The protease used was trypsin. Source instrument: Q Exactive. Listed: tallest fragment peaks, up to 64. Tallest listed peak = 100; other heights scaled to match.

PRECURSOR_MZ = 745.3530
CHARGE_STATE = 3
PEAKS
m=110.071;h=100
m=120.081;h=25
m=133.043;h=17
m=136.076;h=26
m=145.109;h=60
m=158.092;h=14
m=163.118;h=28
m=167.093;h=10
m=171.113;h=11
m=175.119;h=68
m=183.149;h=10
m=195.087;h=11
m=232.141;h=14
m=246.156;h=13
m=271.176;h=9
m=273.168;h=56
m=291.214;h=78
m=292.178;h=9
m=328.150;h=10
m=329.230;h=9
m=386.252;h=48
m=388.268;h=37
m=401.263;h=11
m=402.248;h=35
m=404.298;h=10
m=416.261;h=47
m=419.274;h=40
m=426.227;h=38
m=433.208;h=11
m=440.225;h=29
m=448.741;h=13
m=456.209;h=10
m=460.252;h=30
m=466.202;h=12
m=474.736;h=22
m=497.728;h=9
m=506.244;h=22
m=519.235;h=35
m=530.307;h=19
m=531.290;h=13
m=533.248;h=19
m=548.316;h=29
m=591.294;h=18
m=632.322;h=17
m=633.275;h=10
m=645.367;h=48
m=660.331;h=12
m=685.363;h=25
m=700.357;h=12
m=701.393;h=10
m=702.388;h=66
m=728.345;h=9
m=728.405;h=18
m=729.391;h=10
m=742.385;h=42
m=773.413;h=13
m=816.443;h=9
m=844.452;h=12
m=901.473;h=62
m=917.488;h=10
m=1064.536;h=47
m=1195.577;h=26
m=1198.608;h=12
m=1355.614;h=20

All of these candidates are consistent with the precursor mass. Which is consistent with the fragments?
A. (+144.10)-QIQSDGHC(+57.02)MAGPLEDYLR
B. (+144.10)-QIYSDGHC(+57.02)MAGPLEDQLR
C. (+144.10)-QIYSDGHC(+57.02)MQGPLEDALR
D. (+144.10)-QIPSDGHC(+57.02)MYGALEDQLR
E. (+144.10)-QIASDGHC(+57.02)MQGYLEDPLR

Option D: (+144.10)-QIPSDGHC(+57.02)MYGALEDQLR. In terms of matched b and y ions, the counts are 3 for A, 7 for B, 3 for C, 15 for D and 3 for E.

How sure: 99%
Fragment annotation: imm H (110.071); imm C(cam) (133.043); imm Y (136.076); cleaved tag (145.109); y1-NH3 (158.092); internal GH-CO (167.093); y1 (175.119); internal GH (195.087); y2-NH3 (271.176); b1 (273.168); b2 (386.252); y3 (416.261); b7 2+ (440.225); y4 (531.290); y5 (660.331); b5 (685.363); b6 (742.385); y6 (773.413); y7 (844.452); y8 (901.473); y9 (1064.536); y10 (1195.577); y11 (1355.614)